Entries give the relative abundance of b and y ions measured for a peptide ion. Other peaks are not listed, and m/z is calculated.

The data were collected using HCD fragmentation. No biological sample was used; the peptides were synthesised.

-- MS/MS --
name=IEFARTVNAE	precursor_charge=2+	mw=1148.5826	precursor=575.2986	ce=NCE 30
      m/z       int       Ion
  907.463       100        y8
  243.134        57        b2
  148.060        34        y1
  760.395        26        y7
  931.500        25        b8
 1036.506        23        y9
  219.098        20        y2
  689.358        18        y6
  817.457        15        b7
 1002.537        10        b9
  466.253         7     b8 2+
  333.140         6        y3
  718.388         5        b6
  390.202         4        b3
  617.341         3        b5
  454.235         2     y8 2+

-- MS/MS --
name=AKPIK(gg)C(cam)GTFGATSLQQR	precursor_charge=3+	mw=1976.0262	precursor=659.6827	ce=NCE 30
      m/z       int       Ion
  860.458       100        y8
  732.400        89        y6
  889.454        88    y15 2+
  631.352        74        y5
  200.139        63        b2
  431.236        35        y3
  803.437        35        y7
  544.320        33        y4
 1007.527        32        y9
  784.386        28    y13 2+
 1325.627        16       y12
  175.119        15        y1
  303.178        14        y2
 1165.596        13       y11
  970.514        10        b8
  366.704         8     y6 2+
  840.928         5    y14 2+
 1108.575         5       y10
  485.761         4     b8 2+
  504.267         4     y9 2+
  559.295         4     b9 2+
  587.805         4    b10 2+
  623.324         4    b11 2+
  652.414         4        b5
  410.276         3        b4
  812.445         3        b6
  869.466         3        b7
  953.502         3    y16 2+
 1117.582         3        b9
 1174.604         3       b10
 1567.765         3       y13
  717.364         2    b13 2+
  272.664         1     y4 2+
  297.192         1        b3

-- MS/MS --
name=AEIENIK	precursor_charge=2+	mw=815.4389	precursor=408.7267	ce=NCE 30
      m/z       int       Ion
  616.366       100        y5
  503.282        63        y4
  201.087        61        b2
  745.409        14        y6
  147.113        12        y1
  314.171        12        b3
  252.145         3     y4 2+
  260.197         3        y2
  308.687         1     y5 2+

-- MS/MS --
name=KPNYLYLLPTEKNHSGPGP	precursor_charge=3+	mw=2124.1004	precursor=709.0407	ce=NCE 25
      m/z       int       Ion
  560.773       100    y11 2+
  892.493        50        b7
 1005.577        50        b8
 1120.538        50       y11
  270.145        12        y3
  779.409        12        b6
  928.489        12    b16 2+
  999.010        12    y18 2+

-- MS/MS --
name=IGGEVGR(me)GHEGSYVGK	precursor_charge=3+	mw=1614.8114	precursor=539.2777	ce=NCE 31
      m/z       int       Ion
  751.871       100    y15 2+
  723.360        24    y14 2+
  630.328        10    y12 2+
  204.134         7        y2
  580.794         7    y11 2+
  171.113         6        b2
  303.203         4        y3
  610.320         3        y6
  657.315         3    b13 2+
  694.849         3    y13 2+
  147.113         2        y1
  228.134         2        b3
  575.784         2    b12 2+
  739.362         2        y7
  357.177         1        b4
  439.236         1     b9 2+
  466.266         1        y4
  503.757         1    b10 2+
  706.849         1    b14 2+
  735.360         1    b15 2+

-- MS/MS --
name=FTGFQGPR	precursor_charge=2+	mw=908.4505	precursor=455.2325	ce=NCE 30
      m/z       int       Ion
  661.342       100        y6
  762.389        41        y7
  329.193        15        y3
  249.123        14        b2
  457.252        14        y4
  175.119         9        y1
  604.320         9        y5
  272.172         2        y2
  381.698         2     y7 2+
  306.145         1        b3

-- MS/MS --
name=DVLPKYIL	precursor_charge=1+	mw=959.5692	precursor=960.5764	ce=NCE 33
      m/z       int       Ion
  633.397       100        y5
  716.398        55        b6
  215.103        40        b2
  829.482        16        b7
  328.187        15        b3
  536.344        13        y4
  746.481         9        y6
  408.249         7        y3
  425.239         7        b4
  553.334         6        b5
  245.186         3        y2